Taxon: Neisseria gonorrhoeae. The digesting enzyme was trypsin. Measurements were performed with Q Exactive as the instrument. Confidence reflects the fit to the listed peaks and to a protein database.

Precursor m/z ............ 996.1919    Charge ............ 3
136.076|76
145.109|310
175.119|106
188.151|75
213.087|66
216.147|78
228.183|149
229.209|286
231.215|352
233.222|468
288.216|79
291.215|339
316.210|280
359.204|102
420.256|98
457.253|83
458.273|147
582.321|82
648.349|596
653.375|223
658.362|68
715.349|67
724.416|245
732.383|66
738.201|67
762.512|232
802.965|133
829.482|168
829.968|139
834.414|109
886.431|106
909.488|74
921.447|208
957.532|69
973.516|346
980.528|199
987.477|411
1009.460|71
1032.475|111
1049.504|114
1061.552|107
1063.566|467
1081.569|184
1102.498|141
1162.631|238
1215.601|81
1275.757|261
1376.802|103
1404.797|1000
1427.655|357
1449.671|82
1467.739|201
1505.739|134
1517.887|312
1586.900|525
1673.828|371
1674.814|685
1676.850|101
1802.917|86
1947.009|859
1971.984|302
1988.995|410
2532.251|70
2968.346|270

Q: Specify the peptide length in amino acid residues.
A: 23 amino acid residues.

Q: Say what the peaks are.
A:
m/z 291.215: y1 +K[iTRAQ4plex]
m/z 420.256: y2 +E
m/z 648.349: y4 +PM
m/z 834.414: y6 +GE
m/z 921.447: y7 +S
m/z 1049.504: y8 +Q
m/z 762.512: b4
m/z 1275.757: b9
m/z 1404.797: b10 +E
m/z 1517.887: b11 +I
m/z 802.965: b12(2+) +S
m/z 1032.475: y8-NH3
m/z 1586.900: b12-H2O
m/z 829.482: b13-H2O(2+)
m/z 829.968: b13-NH3(2+)
m/z 1376.802: a10
m/z 136.076: imm(Y)
m/z 145.109: intact tag

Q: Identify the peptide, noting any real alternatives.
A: [iTRAQ4plex]-VVFK[iTRAQ4plex]PLSSEEISAYVQSGEPMEK[iTRAQ4plex]
Probability: 90%

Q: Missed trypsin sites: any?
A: No, none.

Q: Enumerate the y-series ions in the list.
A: y1, y2, y4, y6, y7 and y8.

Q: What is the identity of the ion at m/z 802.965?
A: m/z 802.965 is labelled b12(2+), which refers to the first 12 residues (VVFKPLSSEEIS), charge 2+.